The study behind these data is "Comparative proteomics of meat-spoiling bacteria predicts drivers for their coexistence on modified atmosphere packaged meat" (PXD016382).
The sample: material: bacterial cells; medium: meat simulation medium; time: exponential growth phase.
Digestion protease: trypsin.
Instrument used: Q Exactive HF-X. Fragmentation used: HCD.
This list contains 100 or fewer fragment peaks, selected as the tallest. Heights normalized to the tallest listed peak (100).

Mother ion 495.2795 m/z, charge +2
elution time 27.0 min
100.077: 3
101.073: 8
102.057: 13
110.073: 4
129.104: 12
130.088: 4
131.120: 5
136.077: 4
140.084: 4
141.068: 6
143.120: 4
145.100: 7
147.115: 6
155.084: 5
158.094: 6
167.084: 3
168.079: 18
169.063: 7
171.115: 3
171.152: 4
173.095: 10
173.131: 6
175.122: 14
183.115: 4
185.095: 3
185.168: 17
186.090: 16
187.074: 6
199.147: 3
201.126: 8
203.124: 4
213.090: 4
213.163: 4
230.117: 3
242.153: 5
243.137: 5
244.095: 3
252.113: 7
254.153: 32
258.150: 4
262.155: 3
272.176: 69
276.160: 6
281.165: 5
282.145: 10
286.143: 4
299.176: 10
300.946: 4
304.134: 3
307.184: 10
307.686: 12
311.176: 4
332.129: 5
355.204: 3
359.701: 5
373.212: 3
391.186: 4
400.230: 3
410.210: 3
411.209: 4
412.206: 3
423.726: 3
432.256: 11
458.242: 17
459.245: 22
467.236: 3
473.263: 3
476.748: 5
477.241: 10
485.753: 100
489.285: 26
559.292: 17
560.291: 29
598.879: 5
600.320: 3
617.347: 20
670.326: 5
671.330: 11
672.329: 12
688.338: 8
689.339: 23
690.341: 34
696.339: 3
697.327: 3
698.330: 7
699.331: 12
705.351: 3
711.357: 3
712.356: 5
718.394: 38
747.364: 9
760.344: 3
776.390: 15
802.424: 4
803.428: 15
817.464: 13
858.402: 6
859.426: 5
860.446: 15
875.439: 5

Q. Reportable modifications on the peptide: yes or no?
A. Negative.

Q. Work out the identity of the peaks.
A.
- 718.394: y7
- 254.153: b3-H2O
- 489.285: y5
- 617.347: y6
- 175.122: y1
- 817.464: y8
- 173.095: b2
- 101.073: imm Q
- 145.100: a2
- 158.094: y1-NH3
- 155.084: b2-H2O
- 359.701: y7^2+
- 258.150: int. GIS
- 262.155: y2
- 373.212: b4
- 400.230: y8-H2O^2+
- 355.204: b4-H2O
- 600.320: y6-NH3

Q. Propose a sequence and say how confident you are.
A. ATVTQGGISR
Certainty: 0.99
Likely interfering peptide: QGIETGEPR (2+, m/z 493.76): b2 186.090, y2 272.176, b3 299.176, y4 458.242, y5 559.292, y6 688.338